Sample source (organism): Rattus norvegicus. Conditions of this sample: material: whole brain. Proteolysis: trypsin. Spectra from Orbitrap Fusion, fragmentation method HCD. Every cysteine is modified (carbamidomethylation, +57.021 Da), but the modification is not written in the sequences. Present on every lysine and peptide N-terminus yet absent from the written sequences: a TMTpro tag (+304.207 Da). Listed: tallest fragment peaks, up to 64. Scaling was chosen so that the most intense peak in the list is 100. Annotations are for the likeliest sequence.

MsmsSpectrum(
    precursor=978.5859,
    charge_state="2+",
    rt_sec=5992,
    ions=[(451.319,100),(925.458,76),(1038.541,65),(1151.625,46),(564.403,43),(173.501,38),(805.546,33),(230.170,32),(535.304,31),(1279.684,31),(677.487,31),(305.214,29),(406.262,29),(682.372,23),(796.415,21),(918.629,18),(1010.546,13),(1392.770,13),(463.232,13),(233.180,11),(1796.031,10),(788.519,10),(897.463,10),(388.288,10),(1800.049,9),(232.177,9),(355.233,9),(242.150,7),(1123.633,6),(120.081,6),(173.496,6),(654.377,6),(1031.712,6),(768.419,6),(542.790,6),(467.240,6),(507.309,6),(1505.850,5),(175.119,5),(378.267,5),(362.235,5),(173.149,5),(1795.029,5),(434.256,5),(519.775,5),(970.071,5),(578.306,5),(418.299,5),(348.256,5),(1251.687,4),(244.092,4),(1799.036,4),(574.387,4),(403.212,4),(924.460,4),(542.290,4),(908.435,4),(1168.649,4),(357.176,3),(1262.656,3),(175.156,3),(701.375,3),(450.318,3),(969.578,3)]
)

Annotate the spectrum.
Imm-F at 120.081 | int(IQ) at 242.150 | int(NE) at 244.092 | tag ion at 305.214 | int(LIQ) at 355.233 | int(NEL) at 357.176 | a1 at 378.267 | b1 at 406.262 | y1 at 451.319 | a2 at 507.309 | b2 at 535.304 | y2 at 564.403 | a3 at 654.377 | y3 at 677.487 | b3 at 682.372 | a4 at 768.419 | y4-NH3 at 788.519 | b4 at 796.415 | y4 at 805.546 | a5 at 897.463 | b5-NH3 at 908.435 | y5 at 918.629 | b5 at 925.458 | parent-H2O++ at 969.578 | parent-NH3++ at 970.071 | a6 at 1010.546 | y6 at 1031.712 | b6 at 1038.541 | a7 at 1123.633 | b7 at 1151.625 | a8 at 1251.687 | b8-NH3 at 1262.656 | b8 at 1279.684 | b9 at 1392.770 | b10 at 1505.850

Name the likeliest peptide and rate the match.
TEFNELIQLLK
How sure: 99%

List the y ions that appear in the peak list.
y1, y2, y3, y4, y5 and y6.

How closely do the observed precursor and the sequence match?
The computed m/z is 978.5867; the error is therefore -0.8 ppm.

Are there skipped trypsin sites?
Missed cleavages: none.